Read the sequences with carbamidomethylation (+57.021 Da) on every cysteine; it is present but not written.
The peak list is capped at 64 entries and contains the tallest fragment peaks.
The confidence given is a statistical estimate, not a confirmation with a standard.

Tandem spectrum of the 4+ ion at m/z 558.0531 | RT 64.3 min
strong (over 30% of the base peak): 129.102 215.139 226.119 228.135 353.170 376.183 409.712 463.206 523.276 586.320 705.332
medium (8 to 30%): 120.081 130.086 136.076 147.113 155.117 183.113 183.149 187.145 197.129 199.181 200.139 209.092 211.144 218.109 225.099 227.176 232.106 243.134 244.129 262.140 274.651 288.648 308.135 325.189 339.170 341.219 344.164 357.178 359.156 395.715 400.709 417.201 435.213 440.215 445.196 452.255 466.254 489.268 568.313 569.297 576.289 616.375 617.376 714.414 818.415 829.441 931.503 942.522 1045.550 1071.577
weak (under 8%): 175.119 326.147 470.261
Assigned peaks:
- 147.113: y1+ +K
- 262.140: y2+ +D
- 376.183: y3+ +N
- 489.268: y4+ +I
- 586.320: y5+ +P
- 714.414: y6+ +K
- 829.441: y7+ +D
- 942.522: y8+ +I
- 1071.577: y9+ +E
- 225.099: b2+ +HS
- 326.147: b3+ +T
- 463.206: b4+ +H
- 232.106: b4++
- 576.289: b5+ +L
- 288.648: b5++
- 705.332: b6+ +E
- 353.170: b6++
- 818.415: b7+ +I
- 409.712: b7++
- 931.503: b8+ +L
- 466.254: b8++
- 1045.550: b9+ +N
- 523.276: b9++
- 129.102: y1-H2O+
- 130.086: y1-NH3+
- 244.129: y2-H2O+
- 359.156: y3-NH3+
- 568.313: y5-H2O+
- 569.297: y5-NH3+
- 308.135: b3-H2O+
- 445.196: b4-H2O+
- 344.164: b6-H2O++
- 400.709: b7-H2O++
- 435.213: a4+
- 183.149: PI-CO internal
- 199.181: IL-CO internal
- 200.139: LN-CO internal
- 211.144: PI internal
- 215.139: LE-CO internal
- 227.176: IL internal
- 228.135: LN internal
- 243.134: LE internal
- 325.189: PIN internal
- 341.219: ILN internal
- 357.178: NIE internal
- 440.215: PIND internal
- 470.261: EILN internal
Peptide: HSTHLEILNIEIDKPINDK, probability 99%
Chemical formula: C98H161N27O32 | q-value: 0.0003 | Observed mass: 2228.183 Da

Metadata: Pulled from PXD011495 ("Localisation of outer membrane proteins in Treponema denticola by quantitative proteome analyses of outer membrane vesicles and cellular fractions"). Sample: Treponema denticola ATCC 35405. Experimental condition: strain: ATCC 35405. The digesting enzyme was trypsin. Fragmentation: HCD; instrument: Q Exactive.